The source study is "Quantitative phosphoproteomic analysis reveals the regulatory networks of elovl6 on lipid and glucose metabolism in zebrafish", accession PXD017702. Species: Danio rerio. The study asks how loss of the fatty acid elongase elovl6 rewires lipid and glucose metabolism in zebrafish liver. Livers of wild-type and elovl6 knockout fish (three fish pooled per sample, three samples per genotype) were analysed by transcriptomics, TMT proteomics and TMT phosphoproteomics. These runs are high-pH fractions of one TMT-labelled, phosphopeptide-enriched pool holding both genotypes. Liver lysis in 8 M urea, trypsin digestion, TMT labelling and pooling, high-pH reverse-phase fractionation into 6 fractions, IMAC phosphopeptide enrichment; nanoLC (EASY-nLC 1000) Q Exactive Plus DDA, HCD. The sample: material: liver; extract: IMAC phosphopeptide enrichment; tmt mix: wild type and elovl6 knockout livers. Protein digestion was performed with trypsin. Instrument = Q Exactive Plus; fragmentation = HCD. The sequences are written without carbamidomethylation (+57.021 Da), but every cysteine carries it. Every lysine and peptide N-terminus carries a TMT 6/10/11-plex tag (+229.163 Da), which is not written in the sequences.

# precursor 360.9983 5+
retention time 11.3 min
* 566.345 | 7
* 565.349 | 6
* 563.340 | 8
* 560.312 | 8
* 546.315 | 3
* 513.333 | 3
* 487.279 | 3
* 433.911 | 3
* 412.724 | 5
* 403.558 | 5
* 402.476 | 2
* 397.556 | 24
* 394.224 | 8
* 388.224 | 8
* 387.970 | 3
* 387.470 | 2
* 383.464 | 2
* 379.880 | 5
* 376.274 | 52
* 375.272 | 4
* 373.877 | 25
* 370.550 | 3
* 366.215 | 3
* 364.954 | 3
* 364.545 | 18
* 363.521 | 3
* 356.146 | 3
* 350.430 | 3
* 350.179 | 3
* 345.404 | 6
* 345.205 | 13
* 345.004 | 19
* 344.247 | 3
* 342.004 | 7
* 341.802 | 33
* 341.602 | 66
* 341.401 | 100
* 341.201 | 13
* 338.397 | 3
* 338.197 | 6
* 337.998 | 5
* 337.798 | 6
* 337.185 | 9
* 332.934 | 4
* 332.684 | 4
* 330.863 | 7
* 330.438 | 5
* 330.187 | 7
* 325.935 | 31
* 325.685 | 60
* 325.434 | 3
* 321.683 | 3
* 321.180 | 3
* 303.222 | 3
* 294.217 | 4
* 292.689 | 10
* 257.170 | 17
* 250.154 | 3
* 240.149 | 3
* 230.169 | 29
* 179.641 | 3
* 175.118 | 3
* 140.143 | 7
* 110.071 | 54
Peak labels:
H immonium	110.071
tag ion	230.169
y2++	257.170
y3++	292.689
p-H3PO4^5	341.401
p-H3PO4^5 isotope	341.602
p-H3PO4^5 2nd isotope	341.802
p-H3PO4^5 3rd isotope	342.004
b6+++	363.521
y1+	376.274
y5-H2O++	412.724
y2+	513.333
b7-H3PO4++	560.312
Top hit: RHS[Phospho]RLEEAHK
ID confidence: probable, 95%
Could also be: none found
Mods: phosphorylation on S3 | Calculated monoisotopic mass: 1799.9562 Da | Cleavages seen: 4 of 9 | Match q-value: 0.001 | Protein match: Spectrin beta chain (sptbn1, A0AB13A3L2) | Stretches of unproven order: R1-E6